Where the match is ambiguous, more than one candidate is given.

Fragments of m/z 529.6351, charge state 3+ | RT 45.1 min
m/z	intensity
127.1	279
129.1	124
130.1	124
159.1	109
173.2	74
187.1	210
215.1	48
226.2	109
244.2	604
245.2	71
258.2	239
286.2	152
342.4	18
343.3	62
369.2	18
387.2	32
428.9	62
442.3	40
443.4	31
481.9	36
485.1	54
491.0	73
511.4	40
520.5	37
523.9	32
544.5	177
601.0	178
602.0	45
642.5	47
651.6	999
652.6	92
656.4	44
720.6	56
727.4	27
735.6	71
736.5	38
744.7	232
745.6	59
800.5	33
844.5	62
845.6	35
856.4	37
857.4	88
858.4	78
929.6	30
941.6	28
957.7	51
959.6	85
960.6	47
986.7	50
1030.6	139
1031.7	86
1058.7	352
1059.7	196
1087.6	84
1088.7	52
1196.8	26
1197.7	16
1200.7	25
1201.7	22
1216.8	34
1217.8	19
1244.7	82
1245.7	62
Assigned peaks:
244.2 y2
343.3 y3
800.5 y7
986.7 y9
1087.6 y10
544.5 y10(2+)
1200.7 y11
601.0 y11(2+)
651.6 y12(2+)
744.7 y13(2+)
286.2 b2
387.2 b3
1244.7 b11
129.1 y1-18
130.1 y1-17
226.2 y2-18
642.5 y12-18(2+)
369.2 b3-18
258.2 a2
159.1 imm. W
1088.7 y10 isotope
1201.7 y11 isotope
1245.7 b11 isotope
Best hit: VWTITSVRAETVPK
Confidence: firm, 99%
Mods: none; Elemental formula: C72H119N19O21; Precursor mass error: +0.4 ppm; Share of listed intensity explained: 55%; Cleavages seen: 8 of 13; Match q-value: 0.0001; From protein: Isoform Beta of Nucleolar and coiled-body phosphoprotein 1 (NOLC1, Q14978-2); Organism: Homo sapiens

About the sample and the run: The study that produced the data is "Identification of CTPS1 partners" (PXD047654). The sample derives from Homo sapiens. Sample conditions: strain: HEK293T; material: cells; extract: GFP-Trap immunoprecipitate, on-bead tryptic digest. For digestion, trypsin was used. The peptide ions were fragmented by HCD; the mass spectrometer was Orbitrap Fusion. Expect fragment mass errors of up to 0.5 m/z.